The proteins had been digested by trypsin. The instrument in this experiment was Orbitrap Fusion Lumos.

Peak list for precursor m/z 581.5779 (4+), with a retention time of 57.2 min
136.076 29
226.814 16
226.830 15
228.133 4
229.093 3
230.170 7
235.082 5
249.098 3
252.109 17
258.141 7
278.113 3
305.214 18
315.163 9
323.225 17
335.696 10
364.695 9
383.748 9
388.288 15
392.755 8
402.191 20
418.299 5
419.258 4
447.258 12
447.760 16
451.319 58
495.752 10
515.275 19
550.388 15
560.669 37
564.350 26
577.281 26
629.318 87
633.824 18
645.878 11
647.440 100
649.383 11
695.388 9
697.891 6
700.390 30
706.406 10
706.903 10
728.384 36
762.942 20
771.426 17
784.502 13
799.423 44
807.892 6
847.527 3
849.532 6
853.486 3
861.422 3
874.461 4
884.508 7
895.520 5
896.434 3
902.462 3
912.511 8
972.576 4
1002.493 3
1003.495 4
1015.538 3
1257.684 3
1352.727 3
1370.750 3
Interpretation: RNMINVALNNGTLQHPVK(tmtpro) - 0.99
Calculated monoisotopic mass: 2322.2915 Da; Mass error: -3.9 ppm; Intensity explained: 60%; Bonds covered: 11 of 17; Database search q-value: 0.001
Marked peaks:
- y1 +K(tmtpro), 451.319
- y2 +V, 550.388
- y3 +P, 647.440
- y4 +H, 784.502
- y4^2, 392.755
- y9^2, 649.383
- y10^2 +N, 706.406
- y11^2 +L, 762.942
- b3 +RNM, 402.191
- b4 +I, 515.275
- b4^2, 258.141
- b5 +N, 629.318
- b5^2, 315.163
- b6 +V, 728.384
- b6^2, 364.695
- b7 +A, 799.423
- b8 +L, 912.511
- y10-NH3^2, 697.891
- a6, 700.390
- a7, 771.426
- a8, 884.508
- internal-IN, 228.133
- internal-NN, 229.093
- whole tag, 305.214
- y10^2 13C, 706.903